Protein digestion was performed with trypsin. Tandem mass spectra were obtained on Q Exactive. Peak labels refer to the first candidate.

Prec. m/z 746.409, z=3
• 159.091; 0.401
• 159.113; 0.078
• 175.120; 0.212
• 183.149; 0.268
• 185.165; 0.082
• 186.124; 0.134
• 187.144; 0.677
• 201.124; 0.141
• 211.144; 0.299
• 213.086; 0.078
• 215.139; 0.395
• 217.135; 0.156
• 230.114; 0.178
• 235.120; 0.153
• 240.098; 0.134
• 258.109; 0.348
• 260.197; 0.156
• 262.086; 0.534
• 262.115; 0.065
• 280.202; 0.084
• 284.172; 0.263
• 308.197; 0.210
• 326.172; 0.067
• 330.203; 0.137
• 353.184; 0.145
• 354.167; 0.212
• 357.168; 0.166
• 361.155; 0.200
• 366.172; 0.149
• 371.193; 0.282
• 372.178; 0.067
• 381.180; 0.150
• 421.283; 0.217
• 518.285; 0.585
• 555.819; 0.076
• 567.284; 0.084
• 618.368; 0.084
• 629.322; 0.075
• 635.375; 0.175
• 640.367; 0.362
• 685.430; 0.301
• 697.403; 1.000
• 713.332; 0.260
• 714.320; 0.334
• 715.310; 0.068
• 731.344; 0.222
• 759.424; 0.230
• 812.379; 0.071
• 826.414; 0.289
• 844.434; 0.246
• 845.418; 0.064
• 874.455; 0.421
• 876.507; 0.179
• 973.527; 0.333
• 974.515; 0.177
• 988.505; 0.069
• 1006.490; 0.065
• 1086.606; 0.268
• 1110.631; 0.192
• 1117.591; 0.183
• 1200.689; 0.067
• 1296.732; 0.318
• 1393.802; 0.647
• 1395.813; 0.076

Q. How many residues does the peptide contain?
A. A total of 19 residues.

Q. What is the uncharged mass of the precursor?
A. From (m/z − 1.00728) × 3 we get 2236.205 Da.

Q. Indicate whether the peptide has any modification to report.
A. Yes. Modification list: oxidation on M6.

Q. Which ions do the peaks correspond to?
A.
mz,ion
284.172,y2
518.285,y4
759.424,y6
874.455,y7
973.527,y8
1086.606,y9
1296.732,y11
1393.802,y12
697.403,y12 2+
258.109,b2
371.193,b3
731.344,b6
844.434,b7
629.322,y5-NH3
640.367,y11-NH3 2+
240.098,b2-H2O
353.184,b3-H2O
354.167,b3-NH3
567.284,b5-NH3
713.332,b6-H2O
714.320,b6-NH3
826.414,b7-H2O
230.114,a2
183.149,int IP-CO
211.144,int IP
235.120,int PH
262.086,int NM[Oxidation]
308.197,int IPP
361.155,int VNM[Oxidation]
372.178,int PHH
421.283,int IPPL
635.375,int PPLLVD

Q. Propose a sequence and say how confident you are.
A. QEIVNM[Oxidation]IPPLLVDIQPHHK, probability 99%

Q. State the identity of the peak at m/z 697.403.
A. m/z 697.403 is assigned as y12 2+, that is, the last 12 residues (PPLLVDIQPHHK), charge 2+.

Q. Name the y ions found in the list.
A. y2, y4, y6, y7, y8, y9, y11 and y12.